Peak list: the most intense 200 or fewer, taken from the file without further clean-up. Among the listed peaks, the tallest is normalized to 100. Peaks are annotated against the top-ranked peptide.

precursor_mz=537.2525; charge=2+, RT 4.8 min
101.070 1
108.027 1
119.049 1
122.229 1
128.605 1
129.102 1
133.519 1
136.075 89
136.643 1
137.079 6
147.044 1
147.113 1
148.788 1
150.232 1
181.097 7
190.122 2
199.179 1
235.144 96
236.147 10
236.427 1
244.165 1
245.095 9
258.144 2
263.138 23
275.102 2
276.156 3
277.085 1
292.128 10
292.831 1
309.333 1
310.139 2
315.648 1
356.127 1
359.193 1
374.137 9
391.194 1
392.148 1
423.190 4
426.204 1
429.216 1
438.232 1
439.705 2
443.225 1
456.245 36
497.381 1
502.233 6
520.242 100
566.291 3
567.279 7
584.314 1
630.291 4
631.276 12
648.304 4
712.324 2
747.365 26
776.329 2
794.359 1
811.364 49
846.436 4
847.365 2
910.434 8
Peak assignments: Q immonium = 101.070 | y1-H2O = 129.102 | Y immonium = 136.075 | Y immonium M+1 = 137.079 | y1 = 147.113 | a2 = 235.144 | a2 M+1 = 236.147 | internal-PM(ox) = 245.095 | y2-H2O = 258.144 | b2 = 263.138 | y2 = 276.156 | internal-M(ox)E = 277.085 | internal-YQ = 292.128 | y5-H2O++ = 315.648 | internal-PM(ox)E-H2O = 356.127 | y3-CH4SO = 359.193 | internal-PM(ox)E = 374.137 | internal-VYQ = 391.194 | y3 = 423.190 | b3 = 426.204 | y4-CH4SO = 456.245 | y4-H2O = 502.233 | y4 = 520.242 | y5-H2O = 630.291 | y5-NH3 = 631.276 | y5 = 648.304 | y6-CH4SO = 747.365 | y6 = 811.364 | y7-CH4SO = 846.436 | y7 = 910.434
Candidates:
1. YVYQPM(ox)EK [99%]
Mods: oxidation on M6
Monoisotopic mass: 1072.4899 Da
Precursor mass error: +0.5 ppm
Share of listed intensity explained: 92%
Backbone bonds with an ion: 7 of 7
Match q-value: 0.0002
Order not shown by the fragments: none

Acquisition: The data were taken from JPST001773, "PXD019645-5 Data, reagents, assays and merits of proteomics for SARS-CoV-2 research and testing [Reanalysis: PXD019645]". The digestion used trypsin. The instrument in this experiment was Orbitrap Fusion Lumos.